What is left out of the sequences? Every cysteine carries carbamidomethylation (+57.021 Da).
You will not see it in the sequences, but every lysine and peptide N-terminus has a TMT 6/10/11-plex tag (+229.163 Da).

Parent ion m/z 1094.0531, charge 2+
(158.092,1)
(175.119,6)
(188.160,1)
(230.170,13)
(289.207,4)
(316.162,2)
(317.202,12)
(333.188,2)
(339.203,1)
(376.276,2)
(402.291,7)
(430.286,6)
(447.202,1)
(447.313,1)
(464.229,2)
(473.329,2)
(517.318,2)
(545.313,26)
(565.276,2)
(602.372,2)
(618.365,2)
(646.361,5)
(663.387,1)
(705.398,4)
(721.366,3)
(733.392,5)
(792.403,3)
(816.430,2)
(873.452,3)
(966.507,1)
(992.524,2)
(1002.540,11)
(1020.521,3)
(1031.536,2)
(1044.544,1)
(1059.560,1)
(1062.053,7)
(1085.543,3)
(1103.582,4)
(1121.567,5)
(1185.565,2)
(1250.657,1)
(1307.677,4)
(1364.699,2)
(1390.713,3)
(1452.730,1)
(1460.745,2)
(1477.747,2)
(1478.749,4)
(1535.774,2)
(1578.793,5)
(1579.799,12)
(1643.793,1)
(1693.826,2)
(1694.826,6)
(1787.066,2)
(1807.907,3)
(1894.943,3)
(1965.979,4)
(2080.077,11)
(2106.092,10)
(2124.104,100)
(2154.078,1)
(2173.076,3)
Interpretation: SIDTSM[Oxidation]GFTPLAGVTMGTR
Confidence in the match: confident, 99%
Chemical formula: C90[13C]4H156N23[15N]O31S2; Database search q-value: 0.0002; Species: Staphylococcus aureus; Precursor neutral mass: 2186.092 Da
Identified fragments: 175.119 [y1] | 333.188 [y3] | 464.229 [y4] | 565.276 [y5] | 721.366 [y7] | 792.403 [y8] | 1002.540 [y10] | 1103.582 [y11] | 1250.657 [y12] | 1307.677 [y13] | 317.202 [b1] | 430.286 [b2] | 545.313 [b3] | 646.361 [b4] | 733.392 [b5] | 1185.565 [b9] | 158.092 [y1-NH3] | 316.162 [y3-NH3] | 447.202 [y4-NH3] | 1390.713 [y14-CH4SO] | 1477.747 [y15-CH4SO] | 1578.793 [y16-CH4SO] | 1693.826 [y17-CH4SO] | 816.430 [b6-CH4SO] | 873.452 [b7-CH4SO] | 1020.521 [b8-CH4SO] | 1121.567 [b9-CH4SO] | 289.207 [a1] | 402.291 [a2] | 517.318 [a3] | 618.365 [a4] | 705.398 [a5] | 1062.053 [prec-CH4SO 2+] | 1085.543 [prec-NH3 2+] | 339.203 [int PLAG] | 230.170 [tag ion]

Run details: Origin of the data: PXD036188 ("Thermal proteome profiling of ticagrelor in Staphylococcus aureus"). The sample was obtained from Staphylococcus aureus. Recorded for this sample: tmt mix: ticagrelor doses and temperatures (2D thermal proteome profiling). Proteins were digested with trypsin. The instrument in this experiment was Q Exactive.